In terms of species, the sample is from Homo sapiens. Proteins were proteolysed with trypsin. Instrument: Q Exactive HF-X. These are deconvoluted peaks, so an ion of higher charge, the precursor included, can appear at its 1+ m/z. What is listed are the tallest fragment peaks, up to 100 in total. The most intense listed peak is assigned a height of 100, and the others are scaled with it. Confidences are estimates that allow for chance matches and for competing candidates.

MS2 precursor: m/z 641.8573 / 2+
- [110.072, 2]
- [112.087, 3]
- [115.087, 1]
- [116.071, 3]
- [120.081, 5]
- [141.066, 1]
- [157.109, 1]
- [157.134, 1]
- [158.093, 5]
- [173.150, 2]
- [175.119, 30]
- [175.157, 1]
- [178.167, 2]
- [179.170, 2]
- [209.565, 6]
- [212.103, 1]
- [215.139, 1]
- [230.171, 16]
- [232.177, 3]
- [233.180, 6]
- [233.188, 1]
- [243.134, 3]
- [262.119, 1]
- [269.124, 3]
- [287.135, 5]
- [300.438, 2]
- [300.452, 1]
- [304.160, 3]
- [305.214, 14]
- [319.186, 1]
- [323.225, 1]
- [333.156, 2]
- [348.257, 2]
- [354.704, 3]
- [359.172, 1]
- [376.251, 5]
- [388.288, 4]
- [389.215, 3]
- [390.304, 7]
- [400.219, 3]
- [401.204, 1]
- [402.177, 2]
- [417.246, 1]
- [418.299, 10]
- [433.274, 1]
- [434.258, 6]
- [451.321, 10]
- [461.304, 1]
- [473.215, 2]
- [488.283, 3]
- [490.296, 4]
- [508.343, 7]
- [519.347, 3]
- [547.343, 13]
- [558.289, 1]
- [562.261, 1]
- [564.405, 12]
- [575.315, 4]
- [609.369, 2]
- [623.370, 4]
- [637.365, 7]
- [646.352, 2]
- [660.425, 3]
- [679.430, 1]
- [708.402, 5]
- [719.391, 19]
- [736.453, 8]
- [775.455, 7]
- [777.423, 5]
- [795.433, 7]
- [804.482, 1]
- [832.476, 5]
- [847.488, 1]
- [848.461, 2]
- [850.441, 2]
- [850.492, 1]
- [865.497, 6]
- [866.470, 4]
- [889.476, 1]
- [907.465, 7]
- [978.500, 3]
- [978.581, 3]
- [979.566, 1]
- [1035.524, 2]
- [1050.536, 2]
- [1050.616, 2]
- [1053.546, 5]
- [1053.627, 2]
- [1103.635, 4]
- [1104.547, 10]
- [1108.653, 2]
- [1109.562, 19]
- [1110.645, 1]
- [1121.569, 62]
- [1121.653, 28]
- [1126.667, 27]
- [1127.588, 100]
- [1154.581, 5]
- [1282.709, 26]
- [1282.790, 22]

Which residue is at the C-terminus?
It is arginine (R).

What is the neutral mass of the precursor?
1281.700 Da, found by subtracting 1.00728 from the m/z and multiplying the difference by 2.

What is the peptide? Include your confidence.
1. [TMTpro]-AGGFASALER (confidence 99%)

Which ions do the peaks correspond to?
{"175.12": "y1", "1282.71": "prec", "305.21": "whole tag", "907.47": "y9", "637.37": "b4", "795.43": "b6", "287.14": "y2-NH3", "777.42": "b6-H2O", "158.09": "y1-NH3", "708.40": "b5", "376.25": "b1", "120.08": "immonium F", "866.47": "b7", "490.30": "b3", "575.32": "y5", "488.28": "y4", "112.09": "immonium R-NH3", "400.22": "y3-NH3", "304.16": "y2", "348.26": "a1", "848.46": "b7-H2O", "646.35": "y6", "850.44": "y8", "609.37": "a4", "417.25": "y3", "558.29": "y5-NH3", "433.27": "b2", "157.11": "y1-H2O"}

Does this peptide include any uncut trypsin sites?
Missed sites: 0.

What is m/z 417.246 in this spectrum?
The ion y3 gives the peak at m/z 417.246; it corresponds to the last 3 residues (LER), charge 1+.

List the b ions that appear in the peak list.
b1, b2, b3, b4, b5, b6 and b7.